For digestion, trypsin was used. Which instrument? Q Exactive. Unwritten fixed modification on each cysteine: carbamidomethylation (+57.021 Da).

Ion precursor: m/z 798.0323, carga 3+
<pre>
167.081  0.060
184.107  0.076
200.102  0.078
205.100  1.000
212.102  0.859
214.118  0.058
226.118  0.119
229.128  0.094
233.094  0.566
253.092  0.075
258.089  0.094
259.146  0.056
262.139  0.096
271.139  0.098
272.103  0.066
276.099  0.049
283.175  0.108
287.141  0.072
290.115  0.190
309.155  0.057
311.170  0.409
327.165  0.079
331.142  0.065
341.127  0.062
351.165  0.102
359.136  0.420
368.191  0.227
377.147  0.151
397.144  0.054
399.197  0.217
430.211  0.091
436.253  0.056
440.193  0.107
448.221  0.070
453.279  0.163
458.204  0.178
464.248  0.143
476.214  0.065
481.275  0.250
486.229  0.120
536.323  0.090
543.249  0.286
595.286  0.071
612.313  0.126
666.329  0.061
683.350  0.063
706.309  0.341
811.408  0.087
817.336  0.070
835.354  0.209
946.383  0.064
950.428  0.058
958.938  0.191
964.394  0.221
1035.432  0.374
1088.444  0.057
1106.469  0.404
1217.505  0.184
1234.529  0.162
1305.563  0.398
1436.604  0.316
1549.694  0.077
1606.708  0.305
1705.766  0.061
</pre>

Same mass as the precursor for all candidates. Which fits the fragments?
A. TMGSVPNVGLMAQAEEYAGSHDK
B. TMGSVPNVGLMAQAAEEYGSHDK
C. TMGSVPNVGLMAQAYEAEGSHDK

B; TMGSVPNVGLMAQAAEEYGSHDK. For the b and y ions, the match counts are 18 for A, 21 for B and 18 for C.

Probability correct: 0.99
Interpreted peaks:
- internal PN-CO, 184.107
- y3++, 200.102
- a2+, 205.100
- internal PN, 212.102
- internal NV, 214.118
- b2+, 233.094
- internal HD, 253.092
- internal MGS-H2O, 258.089
- y2+, 262.139
- internal NVG, 271.139
- b3-H2O+, 272.103
- internal MGS, 276.099
- b3+, 290.115
- internal VPN, 311.170
- internal MAQ, 331.142
- b4-H2O+, 359.136
- internal PNVG, 368.191
- b4+, 377.147
- internal GSHD, 397.144
- y3+, 399.197
- a5+, 448.221
- b5-H2O+, 458.204
- b5+, 476.214
- internal PNVGL, 481.275
- y4+, 486.229
- y5+, 543.249
- internal PNVGLM, 612.313
- y6+, 706.309
- y7-H2O+, 817.336
- y7+, 835.354
- y8-H2O+, 946.383
- y18-NH3++, 950.428
- y18++, 958.938
- y8+, 964.394
- y9+, 1035.432
- y10+, 1106.469
- y11-NH3+, 1217.505
- y11+, 1234.529
- y12+, 1305.563
- y13+, 1436.604
- y14+, 1549.694
- y15+, 1606.708
- y16+, 1705.766